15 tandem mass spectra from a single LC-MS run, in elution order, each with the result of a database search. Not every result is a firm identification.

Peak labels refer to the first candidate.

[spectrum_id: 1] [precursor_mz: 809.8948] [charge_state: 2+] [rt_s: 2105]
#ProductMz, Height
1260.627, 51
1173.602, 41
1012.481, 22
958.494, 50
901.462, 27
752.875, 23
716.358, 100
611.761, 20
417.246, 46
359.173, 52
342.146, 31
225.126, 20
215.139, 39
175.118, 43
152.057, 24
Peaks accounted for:
175.118: y1+
342.146: b3-NH3+
359.173: b3+
417.246: y3+
716.358: y6+
752.875: y13++
901.462: y7+
958.494: y8+
1173.602: y10+
1260.627: y11+
What it could be:
  NPFSSQGK[Carbamidomethyl]PSDIER	0.75

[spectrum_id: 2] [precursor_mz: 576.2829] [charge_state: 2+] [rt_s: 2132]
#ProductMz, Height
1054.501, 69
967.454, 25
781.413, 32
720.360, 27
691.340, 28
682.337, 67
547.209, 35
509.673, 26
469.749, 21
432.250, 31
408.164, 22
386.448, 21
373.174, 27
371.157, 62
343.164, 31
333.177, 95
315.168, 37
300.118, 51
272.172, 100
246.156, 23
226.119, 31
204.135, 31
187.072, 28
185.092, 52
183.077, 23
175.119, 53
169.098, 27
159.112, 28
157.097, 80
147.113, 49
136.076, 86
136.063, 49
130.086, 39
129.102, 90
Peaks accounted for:
129.102: y1-H2O+
130.086: y1-NH3+
136.076: immonium Y
147.113: y1+
157.097: a2+
185.092: b2+
187.072: internal-DA
300.118: b3+
315.168: y3-H2O+
333.177: y3+
343.164: a4+
371.157: b4+
373.174: internal-SDAV
432.250: y4+
682.337: y6+
781.413: y7+
967.454: y9+
1054.501: y10+
What it could be:
  PSDAVSYVADK	0.99

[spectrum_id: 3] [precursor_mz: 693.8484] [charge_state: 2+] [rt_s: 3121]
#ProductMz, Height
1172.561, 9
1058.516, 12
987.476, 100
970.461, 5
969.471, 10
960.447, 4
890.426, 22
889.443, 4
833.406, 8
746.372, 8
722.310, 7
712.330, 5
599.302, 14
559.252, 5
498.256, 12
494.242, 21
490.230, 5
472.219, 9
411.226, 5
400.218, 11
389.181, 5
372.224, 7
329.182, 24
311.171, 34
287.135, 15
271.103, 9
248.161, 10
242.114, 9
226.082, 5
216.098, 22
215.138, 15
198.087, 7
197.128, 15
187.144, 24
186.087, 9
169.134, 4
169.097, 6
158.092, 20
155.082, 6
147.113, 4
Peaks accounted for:
147.113: y1+
155.082: internal-PG
158.092: internal-NA-CO
169.097: internal-AP
186.087: internal-NA
187.144: a2+
197.128: b2-H2O+
198.087: internal-TN-H2O
215.138: b2+
216.098: internal-TN
242.114: internal-PGS
248.161: y2+
287.135: internal-TNA
311.171: b3-H2O+
329.182: b3+
372.224: a4+
389.181: internal-PGSF
400.218: b4+
411.226: y3+
490.230: internal-PGSFT
494.242: y9++
498.256: y4+
599.302: y5+
746.372: y6+
833.406: y7+
889.443: b9+
890.426: y8+
969.471: y9-H2O+
970.461: y9-NH3+
987.476: y9+
1058.516: y10+
1172.561: y11+
What it could be:
  LTNAPGSFTSYTK	0.99

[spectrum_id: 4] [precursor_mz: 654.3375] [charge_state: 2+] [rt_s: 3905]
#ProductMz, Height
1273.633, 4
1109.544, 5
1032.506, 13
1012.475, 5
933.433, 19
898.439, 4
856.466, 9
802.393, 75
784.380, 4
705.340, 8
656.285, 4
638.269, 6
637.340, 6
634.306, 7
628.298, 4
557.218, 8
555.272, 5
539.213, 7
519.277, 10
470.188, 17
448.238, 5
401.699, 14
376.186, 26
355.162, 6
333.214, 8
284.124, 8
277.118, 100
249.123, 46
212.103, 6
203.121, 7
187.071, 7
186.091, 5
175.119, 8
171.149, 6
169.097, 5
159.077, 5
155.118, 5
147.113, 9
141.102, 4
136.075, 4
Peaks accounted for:
136.075: immonium Y
147.113: y1+
171.149: a2+
555.272: y10++
898.439: y8+
1012.475: y9+
1109.544: y10+
What it could be:
  VVPNYN[Deamidated]TMGLAK	0.60

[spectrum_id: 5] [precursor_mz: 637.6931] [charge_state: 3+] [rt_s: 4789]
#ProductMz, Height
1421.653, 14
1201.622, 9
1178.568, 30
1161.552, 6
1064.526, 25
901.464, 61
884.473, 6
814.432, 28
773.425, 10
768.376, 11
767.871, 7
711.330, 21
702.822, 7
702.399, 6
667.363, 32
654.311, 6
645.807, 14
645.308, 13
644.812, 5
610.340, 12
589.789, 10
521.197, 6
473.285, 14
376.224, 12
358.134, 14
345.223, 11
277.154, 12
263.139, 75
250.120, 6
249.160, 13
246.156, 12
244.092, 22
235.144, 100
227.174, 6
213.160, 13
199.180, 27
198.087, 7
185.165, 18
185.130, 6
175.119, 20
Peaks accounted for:
175.119: y1+
185.165: a2+
213.160: b2+
345.223: y3+
702.399: y7+
773.425: y8+
1201.622: y12+
What it could be:
  IVLAVDVGDAK[Carbamidomethyl]AASQAAVR	0.35

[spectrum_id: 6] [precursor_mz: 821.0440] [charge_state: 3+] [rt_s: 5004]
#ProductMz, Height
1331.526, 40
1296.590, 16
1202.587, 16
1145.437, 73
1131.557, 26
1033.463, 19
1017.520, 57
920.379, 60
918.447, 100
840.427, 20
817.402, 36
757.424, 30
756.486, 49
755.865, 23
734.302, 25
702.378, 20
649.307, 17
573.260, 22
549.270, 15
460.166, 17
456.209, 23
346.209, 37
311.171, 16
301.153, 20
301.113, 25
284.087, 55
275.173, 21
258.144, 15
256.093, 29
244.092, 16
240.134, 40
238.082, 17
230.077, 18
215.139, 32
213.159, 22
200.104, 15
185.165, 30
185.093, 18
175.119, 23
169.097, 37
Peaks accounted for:
185.165: internal-IV-CO
200.104: internal-AQ
213.159: internal-IV
244.092: internal-DQ
256.093: a3+
258.144: y2-NH3+
275.173: y2+
284.087: b3+
346.209: y3+
456.209: internal-PDDK
460.166: internal-TDDQ
702.378: y6+
734.302: internal-PDDKYD
817.402: y7+
918.447: y8+
1017.520: y9+
1145.437: b10+
1331.526: b11+
What it could be:
  N[Ammonia-loss]GEQPDDKYDWIVTDDQIAQK	0.25
  NGEQ[Ammonia-loss]PDDKYDWIVTDDQIAQK	0.10
Too few site-determining ions to place the modification firmly.

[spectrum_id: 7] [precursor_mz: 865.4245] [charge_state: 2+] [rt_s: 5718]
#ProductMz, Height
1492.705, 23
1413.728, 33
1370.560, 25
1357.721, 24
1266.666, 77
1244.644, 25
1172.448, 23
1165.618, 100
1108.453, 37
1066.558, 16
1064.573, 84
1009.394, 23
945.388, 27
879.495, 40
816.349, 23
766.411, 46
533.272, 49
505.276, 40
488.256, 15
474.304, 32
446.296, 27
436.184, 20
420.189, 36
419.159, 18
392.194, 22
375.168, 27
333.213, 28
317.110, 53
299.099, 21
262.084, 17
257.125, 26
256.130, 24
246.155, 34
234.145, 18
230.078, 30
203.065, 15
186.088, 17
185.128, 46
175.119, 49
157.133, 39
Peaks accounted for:
175.119: y1+
186.088: internal-GQ
203.065: b2+
230.078: internal-N[Deamidated]N
299.099: b3-H2O+
317.110: b3+
474.304: y4+
766.411: y6+
879.495: y7+
1064.573: y9+
1165.618: y10+
1266.666: y11+
1413.728: y12+
What it could be:
  SN[Deamidated]NFTTGQIYESVIR	0.95

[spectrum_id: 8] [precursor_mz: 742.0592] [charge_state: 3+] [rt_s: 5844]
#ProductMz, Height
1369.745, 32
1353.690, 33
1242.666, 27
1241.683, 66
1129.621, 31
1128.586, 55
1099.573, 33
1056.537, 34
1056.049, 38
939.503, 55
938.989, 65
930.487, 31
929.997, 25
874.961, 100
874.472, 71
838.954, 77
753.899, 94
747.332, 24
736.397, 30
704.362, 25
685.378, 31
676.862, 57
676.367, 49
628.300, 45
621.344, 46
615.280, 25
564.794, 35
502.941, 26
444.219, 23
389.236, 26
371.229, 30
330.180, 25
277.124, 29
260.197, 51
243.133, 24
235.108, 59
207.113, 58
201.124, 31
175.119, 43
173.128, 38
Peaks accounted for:
173.128: a2+
175.119: y1+
201.124: b2+
207.113: internal-SF-CO
235.108: internal-SF
330.180: b3-H2O+
564.794: y10++
621.344: y11++
676.367: y12-H2O++
676.862: y12-NH3++
685.378: y12++
704.362: y19+++
736.397: p-NH3+++
753.899: y13++
838.954: y15++
874.472: y16++
929.997: y17-H2O++
930.487: y17-NH3++
938.989: y17++
1056.049: y19++
1128.586: y10+
1241.683: y11+
1369.745: y12+
What it could be:
  LSFEAGIHQLGGH[Carbamidomethyl]AVFLNTR	0.65

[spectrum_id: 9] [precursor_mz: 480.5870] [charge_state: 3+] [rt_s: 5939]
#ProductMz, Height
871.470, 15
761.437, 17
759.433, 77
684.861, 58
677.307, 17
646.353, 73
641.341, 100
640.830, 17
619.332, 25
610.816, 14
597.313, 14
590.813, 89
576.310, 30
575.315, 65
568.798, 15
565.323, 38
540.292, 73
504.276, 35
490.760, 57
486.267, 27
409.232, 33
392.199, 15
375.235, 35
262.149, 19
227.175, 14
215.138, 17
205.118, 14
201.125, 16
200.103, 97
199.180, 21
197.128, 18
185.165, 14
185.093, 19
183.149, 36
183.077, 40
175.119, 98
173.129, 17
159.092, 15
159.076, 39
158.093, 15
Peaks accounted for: no assignments
What it could be: unknown

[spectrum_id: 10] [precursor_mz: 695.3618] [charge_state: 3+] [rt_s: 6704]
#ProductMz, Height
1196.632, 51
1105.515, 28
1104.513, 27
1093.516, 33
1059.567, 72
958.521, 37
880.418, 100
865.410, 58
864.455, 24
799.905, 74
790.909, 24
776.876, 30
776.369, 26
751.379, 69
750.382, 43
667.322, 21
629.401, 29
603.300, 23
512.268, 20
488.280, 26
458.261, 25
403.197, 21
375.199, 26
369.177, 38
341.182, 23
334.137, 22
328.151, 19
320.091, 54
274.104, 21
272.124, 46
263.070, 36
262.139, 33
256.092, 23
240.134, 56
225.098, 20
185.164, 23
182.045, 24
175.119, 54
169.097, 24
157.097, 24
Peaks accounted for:
175.119: y1+
240.134: internal-PAA
256.092: b3-H2O+
274.104: b3+
369.177: b4-H2O+
403.197: internal-PAAY
629.401: y5+
751.379: y13++
790.909: y14-H2O++
799.905: y14++
958.521: y8+
1059.567: y9+
1196.632: y10+
What it could be:
  GN[Deamidated]TLVPAAYHTVDDVILER	0.90

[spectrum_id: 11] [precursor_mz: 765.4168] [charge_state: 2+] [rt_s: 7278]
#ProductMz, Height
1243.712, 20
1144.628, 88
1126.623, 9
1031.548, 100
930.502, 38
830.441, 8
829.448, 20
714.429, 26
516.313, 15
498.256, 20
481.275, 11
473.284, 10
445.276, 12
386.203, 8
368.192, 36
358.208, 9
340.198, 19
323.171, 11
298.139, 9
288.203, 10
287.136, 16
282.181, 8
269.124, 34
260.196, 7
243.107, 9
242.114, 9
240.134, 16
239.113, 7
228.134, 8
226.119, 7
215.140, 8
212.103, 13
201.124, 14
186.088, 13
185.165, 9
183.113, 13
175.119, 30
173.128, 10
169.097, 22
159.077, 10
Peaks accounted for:
159.077: internal-GT
173.128: internal-TV-CO
175.119: y1+
183.113: internal-TV-H2O
186.088: b3+
201.124: internal-TV
215.140: internal-LT
269.124: b4-H2O+
287.136: b4+
358.208: a5+
368.192: b5-H2O+
386.203: b5+
473.284: y4+
481.275: b6-H2O+
714.429: y6+
829.448: y7+
930.502: y8+
1031.548: y9+
1126.623: y10-H2O+
1144.628: y10+
1243.712: y11+
What it could be:
  GAGTVLTTDQLQAVR	0.99

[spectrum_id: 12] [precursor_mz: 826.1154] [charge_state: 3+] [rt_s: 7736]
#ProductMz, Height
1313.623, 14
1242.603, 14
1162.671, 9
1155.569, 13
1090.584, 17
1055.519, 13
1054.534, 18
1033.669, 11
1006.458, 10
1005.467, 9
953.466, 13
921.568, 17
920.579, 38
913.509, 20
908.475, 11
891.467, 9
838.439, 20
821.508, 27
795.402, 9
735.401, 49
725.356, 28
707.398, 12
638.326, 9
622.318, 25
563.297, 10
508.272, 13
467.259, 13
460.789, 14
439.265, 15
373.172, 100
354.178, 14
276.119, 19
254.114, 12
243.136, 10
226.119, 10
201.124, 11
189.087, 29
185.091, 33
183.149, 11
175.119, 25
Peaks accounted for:
175.119: y1+
354.178: y6-H2O++
460.789: b8++
638.326: y5+
725.356: y6+
821.508: b7+
838.439: y7+
920.579: b8+
953.466: y8+
1033.669: b9+
1054.534: y9+
1155.569: y10+
1242.603: y11+
1313.623: y12+
What it could be:
  RPIPLPFVIEASTTDISYTQAR selected as M+1	0.99

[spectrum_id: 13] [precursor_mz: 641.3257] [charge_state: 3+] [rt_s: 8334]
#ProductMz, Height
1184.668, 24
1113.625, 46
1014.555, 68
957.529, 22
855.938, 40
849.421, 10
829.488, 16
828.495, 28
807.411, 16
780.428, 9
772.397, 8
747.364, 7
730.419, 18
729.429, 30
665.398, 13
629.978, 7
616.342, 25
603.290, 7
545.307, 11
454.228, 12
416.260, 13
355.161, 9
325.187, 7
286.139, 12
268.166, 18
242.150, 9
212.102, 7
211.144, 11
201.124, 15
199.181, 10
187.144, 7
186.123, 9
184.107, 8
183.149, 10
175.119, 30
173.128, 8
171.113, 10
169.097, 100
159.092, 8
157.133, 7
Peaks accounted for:
175.119: y1+
184.107: a2+
212.102: b2+
665.398: y5+
780.428: y6+
807.411: y14++
855.938: y15++
What it could be:
  NPPAGEEQALLDLITYR with a sodium ion in place of a proton (+21.982 Da); the site is not settled	0.40

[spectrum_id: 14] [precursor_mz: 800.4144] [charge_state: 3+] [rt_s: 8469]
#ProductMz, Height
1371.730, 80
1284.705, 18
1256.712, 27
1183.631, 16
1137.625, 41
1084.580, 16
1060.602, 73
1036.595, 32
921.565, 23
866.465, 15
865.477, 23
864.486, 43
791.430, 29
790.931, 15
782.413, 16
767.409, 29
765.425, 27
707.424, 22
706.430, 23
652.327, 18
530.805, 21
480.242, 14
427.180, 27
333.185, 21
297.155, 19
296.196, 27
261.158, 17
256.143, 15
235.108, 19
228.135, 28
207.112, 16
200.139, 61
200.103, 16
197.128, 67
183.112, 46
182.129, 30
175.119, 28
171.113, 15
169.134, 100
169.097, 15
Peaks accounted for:
480.242: y4+
530.805: y10++
652.327: y6+
765.425: y7+
864.486: y8+
1060.602: y10+
1256.712: y12+
What it could be:
  NAQTQGM[Oxidation]EPGLPVPVVITAFADK	0.70
  NAQTQGMEP[Oxidation]GLPVPVVITAFADK	0.20
Too few site-determining ions to place the modification firmly.

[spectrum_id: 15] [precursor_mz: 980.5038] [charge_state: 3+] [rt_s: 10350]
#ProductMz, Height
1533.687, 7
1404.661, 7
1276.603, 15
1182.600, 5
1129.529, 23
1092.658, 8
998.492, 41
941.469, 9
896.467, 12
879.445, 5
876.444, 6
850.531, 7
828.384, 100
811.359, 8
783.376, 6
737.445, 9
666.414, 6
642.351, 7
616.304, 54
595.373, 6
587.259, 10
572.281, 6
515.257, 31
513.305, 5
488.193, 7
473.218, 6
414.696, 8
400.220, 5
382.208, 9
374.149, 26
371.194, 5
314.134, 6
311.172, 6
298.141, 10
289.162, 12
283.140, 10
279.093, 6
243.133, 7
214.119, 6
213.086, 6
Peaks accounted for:
279.093: b2+
595.373: y5+
666.414: y6+
737.445: y7+
850.531: y8+
1092.658: y10+
1276.603: b24++
What it could be:
  YDVPAEWLTLGN[Deamidated]GSNDILELAAHALVR selected as M+1	0.70
  YDVPAEWLTLGNGSN[Deamidated]DILELAAHALVR selected as M+1	0.15

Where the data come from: Organism: Cupriavidus metallidurans CH34. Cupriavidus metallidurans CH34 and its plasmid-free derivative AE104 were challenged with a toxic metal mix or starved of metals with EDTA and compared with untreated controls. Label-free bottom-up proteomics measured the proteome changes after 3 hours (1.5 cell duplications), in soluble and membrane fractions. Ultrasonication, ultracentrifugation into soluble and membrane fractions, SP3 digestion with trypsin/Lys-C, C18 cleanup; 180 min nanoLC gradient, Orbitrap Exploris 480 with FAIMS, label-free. Proteins were subjected to digestion with trypsin. Setup: Orbitrap Exploris 480, HCD.